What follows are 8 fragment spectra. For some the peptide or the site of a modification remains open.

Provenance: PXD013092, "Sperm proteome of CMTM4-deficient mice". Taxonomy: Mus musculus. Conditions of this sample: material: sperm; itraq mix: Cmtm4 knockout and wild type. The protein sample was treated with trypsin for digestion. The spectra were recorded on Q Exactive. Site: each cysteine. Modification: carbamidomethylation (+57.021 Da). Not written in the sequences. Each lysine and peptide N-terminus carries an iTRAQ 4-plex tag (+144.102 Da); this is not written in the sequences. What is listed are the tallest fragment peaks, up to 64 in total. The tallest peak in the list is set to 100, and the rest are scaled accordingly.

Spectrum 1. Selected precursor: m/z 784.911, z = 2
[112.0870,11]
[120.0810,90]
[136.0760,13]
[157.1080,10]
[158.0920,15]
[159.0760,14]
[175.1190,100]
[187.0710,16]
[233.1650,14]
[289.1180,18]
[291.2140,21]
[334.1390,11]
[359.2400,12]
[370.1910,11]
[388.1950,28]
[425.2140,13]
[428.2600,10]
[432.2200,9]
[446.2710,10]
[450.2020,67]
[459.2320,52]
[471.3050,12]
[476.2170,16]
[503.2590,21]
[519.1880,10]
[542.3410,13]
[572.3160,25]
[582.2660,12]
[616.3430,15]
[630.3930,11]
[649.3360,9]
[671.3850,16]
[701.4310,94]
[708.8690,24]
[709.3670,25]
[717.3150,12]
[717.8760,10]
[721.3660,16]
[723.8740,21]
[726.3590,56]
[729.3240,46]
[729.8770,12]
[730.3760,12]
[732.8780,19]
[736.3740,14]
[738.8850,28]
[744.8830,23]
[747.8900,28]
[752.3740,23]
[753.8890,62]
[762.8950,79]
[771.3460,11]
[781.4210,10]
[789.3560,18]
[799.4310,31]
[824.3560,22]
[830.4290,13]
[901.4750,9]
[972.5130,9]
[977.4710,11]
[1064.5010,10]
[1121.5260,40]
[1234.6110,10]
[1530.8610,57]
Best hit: none found

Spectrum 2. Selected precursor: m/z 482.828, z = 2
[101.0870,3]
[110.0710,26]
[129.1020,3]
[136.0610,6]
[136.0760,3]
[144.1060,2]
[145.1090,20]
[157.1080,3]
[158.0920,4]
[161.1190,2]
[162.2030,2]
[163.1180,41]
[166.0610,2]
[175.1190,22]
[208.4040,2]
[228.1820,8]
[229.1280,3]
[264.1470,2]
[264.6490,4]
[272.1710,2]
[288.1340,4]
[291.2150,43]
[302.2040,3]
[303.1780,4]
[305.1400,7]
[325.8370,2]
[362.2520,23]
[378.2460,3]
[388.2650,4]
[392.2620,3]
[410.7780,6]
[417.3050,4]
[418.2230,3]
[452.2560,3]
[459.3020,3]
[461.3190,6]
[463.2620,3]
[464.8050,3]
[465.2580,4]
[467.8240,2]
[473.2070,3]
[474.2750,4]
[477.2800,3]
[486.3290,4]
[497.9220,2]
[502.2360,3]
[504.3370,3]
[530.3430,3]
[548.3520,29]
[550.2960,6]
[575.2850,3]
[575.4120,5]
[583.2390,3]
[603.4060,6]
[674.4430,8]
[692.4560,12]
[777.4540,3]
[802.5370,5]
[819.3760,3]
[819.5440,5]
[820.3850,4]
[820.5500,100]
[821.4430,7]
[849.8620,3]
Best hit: no reliable match

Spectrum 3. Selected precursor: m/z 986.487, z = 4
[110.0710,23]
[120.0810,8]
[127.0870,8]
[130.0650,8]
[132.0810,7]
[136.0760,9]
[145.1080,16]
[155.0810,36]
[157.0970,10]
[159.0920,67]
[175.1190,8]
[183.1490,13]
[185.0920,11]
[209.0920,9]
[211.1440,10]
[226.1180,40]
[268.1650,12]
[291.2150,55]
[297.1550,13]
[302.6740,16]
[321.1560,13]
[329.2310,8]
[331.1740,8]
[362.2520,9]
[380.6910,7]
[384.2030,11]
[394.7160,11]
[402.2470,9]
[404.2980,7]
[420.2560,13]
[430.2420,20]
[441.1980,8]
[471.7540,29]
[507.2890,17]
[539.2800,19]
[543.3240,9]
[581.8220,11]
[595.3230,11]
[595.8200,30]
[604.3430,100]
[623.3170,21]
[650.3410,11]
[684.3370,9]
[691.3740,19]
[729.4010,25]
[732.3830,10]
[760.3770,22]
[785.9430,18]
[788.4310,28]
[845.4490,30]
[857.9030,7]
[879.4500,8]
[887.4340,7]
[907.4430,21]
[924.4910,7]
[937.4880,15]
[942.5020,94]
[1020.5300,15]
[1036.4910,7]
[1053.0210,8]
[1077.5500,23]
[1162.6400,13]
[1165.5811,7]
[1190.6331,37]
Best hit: unidentified

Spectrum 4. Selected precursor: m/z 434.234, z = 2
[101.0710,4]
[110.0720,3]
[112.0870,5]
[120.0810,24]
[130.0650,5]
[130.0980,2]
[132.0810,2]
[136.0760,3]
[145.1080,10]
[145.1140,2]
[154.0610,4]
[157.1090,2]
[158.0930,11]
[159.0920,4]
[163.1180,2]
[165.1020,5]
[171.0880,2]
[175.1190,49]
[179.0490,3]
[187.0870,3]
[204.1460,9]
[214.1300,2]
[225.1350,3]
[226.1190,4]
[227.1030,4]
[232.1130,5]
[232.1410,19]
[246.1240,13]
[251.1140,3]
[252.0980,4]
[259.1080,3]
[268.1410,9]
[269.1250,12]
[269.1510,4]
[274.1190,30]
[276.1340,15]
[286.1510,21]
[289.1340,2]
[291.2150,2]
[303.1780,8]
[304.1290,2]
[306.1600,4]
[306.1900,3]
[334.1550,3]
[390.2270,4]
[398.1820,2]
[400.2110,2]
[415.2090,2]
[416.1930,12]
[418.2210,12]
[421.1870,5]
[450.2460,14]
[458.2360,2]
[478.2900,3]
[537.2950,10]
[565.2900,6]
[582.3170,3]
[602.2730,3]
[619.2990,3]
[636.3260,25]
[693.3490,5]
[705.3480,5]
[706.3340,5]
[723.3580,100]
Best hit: no peptide assigned

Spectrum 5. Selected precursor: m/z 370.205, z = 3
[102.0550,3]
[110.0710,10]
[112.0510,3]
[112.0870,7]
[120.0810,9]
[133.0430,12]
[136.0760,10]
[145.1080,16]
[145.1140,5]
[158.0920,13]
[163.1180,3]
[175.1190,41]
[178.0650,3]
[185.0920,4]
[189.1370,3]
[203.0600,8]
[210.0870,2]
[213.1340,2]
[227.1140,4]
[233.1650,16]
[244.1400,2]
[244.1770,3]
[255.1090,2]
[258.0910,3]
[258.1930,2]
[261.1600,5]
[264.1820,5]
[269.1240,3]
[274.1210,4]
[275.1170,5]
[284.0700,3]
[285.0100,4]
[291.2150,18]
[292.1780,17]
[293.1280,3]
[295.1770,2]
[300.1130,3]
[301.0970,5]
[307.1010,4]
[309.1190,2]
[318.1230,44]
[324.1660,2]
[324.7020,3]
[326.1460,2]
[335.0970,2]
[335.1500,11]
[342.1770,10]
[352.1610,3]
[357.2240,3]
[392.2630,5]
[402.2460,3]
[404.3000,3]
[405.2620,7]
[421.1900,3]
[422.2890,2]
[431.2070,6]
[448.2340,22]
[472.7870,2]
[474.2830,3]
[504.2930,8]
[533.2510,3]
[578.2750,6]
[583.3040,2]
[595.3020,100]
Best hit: unknown

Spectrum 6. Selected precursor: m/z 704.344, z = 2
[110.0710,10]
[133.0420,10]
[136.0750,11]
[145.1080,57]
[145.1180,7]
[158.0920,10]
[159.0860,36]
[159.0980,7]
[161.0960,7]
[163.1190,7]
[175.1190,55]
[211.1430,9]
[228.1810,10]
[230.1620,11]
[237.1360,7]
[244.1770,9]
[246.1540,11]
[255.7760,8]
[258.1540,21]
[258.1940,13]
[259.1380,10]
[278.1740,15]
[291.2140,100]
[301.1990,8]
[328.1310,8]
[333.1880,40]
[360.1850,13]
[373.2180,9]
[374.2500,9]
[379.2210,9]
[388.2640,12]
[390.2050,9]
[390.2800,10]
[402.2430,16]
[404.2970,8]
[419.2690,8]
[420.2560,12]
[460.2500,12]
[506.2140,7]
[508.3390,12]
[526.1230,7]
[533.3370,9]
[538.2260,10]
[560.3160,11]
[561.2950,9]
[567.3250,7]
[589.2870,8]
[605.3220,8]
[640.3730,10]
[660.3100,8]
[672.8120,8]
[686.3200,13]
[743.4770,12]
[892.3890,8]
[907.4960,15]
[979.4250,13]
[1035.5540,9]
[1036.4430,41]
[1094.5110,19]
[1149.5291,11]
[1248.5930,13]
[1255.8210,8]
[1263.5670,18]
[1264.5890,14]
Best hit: no confident match

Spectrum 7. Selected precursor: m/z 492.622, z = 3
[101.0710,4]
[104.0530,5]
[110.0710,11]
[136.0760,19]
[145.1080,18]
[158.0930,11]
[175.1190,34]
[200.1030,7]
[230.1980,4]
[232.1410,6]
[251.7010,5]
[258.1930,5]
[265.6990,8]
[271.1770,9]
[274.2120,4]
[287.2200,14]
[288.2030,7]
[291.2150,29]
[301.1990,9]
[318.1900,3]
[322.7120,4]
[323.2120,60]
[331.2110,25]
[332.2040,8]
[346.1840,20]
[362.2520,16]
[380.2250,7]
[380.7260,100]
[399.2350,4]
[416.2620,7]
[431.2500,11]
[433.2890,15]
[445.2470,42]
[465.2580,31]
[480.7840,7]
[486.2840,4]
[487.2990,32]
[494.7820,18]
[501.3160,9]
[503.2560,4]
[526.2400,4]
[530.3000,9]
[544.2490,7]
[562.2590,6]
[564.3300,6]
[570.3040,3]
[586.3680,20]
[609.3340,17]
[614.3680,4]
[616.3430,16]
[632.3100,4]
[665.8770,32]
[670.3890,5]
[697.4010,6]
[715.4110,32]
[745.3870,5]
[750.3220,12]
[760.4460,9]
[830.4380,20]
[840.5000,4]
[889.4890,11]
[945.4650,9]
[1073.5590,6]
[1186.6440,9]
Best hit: not identified

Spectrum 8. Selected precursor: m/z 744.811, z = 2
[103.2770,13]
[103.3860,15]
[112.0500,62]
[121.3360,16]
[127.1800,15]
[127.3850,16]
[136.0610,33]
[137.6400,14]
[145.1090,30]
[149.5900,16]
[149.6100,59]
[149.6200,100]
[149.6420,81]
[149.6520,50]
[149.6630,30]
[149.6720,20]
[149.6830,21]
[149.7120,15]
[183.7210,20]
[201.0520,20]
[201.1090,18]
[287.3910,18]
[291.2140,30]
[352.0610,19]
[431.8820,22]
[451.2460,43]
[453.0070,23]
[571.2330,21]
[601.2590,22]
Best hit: not identified